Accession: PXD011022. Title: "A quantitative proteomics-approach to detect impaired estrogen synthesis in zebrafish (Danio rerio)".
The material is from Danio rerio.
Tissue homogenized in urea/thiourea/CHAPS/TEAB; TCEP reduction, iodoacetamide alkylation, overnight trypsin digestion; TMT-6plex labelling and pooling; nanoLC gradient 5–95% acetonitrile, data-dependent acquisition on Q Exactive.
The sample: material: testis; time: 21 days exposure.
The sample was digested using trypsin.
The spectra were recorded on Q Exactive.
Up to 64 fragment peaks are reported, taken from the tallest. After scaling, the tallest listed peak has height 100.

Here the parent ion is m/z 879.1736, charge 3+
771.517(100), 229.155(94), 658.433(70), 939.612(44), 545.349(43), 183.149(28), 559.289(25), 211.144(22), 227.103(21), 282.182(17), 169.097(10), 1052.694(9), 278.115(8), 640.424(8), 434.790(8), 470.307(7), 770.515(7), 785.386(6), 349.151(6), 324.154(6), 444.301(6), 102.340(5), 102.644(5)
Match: [TMT6plex]-TITILPALIQSEPEPIYNAIPL
P(correct): 90%
Modifications: a TMT 6/10/11-plex tag on the N-terminus; Molecular formula: C121[13C]4H204N25[15N]O35; Monoisotopic mass: 2634.5087 Da; Precursor mass error: -3.7 ppm; Measured neutral mass: 2634.499 Da; Order not fixed by the main ion series: T1-I2, P6-A7, I9-I20, P21-L22
Labelled peaks: 229.155 is y2; 444.301 is b2; 545.349 is b3; 658.433 is b4; 771.517 is b5; 939.612 is b7; 1052.694 is b8; 211.144 is y2-H2O; 640.424 is b4-H2O; 169.097 is internal PA; 227.103 is internal EP; 278.115 is internal YN; 282.182 is internal LPA; 324.154 is internal PEP; 349.151 is internal YNA; 559.289 is internal PIYNA